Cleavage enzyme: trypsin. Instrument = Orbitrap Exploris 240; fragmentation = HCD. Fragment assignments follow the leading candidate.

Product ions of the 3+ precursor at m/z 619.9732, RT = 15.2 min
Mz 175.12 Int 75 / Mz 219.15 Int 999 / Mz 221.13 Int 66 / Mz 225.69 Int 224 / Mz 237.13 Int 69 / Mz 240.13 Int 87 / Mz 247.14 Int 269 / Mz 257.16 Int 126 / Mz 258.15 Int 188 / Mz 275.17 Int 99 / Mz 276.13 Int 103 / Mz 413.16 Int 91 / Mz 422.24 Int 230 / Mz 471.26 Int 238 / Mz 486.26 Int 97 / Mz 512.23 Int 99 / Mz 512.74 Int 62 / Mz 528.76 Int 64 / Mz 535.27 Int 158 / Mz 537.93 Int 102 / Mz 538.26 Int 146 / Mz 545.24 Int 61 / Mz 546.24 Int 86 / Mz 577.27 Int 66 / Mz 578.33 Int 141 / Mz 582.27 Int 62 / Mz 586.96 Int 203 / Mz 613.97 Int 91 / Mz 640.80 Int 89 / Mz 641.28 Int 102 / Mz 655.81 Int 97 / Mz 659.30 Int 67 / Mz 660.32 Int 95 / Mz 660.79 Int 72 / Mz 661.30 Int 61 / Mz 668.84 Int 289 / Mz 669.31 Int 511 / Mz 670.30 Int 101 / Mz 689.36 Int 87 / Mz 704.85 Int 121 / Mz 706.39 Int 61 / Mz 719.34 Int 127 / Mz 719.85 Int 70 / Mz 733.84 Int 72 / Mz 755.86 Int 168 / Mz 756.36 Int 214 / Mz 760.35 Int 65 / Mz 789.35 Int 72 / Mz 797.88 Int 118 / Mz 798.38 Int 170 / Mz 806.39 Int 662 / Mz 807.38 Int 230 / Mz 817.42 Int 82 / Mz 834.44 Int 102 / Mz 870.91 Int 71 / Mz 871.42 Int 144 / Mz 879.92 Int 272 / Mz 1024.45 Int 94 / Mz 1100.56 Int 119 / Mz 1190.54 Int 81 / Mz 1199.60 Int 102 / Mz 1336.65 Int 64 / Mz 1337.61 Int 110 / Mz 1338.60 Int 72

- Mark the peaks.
  275.17 = y2 | 422.24 = y3 | 578.33 = y5 | 706.39 = y6 | 834.44 = y7 | 486.26 = y8++ | 1100.56 = y9 | 1199.60 = y10 | 1336.65 = y11 | 668.84 = y11++ | 755.86 = y12++ | 806.39 = y13++ | 537.93 = y13+++ | 879.92 = y14++ | 247.14 = b2 | 659.30 = b5 | 1024.45 = b8 | 512.74 = b8++ | 640.80 = b10++ | 1337.61 = b11 | 669.31 = b11++ | 257.16 = y2-H2O | 258.15 = y2-NH3 | 689.36 = y6-NH3 | 817.42 = y7-NH3 | 660.32 = y11-NH3++ | 797.88 = y13-NH3++ | 870.91 = y14-H2O++ | 871.42 = y14-NH3++ | 641.28 = b5-H2O | 660.79 = b11-NH3++ | 219.15 = a2 | 613.97 = p-H2O+++ | 237.13 = int HV | 276.13 = int FQ | 413.16 = int TC(pam)H | 512.23 = int TC(pam)HV | 538.26 = y13+++ iso1 | 756.36 = y12++ iso1 | 798.38 = y13-NH3++ iso1

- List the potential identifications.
  #1 VFTC(pam)HVEHQQGVFQK - 99%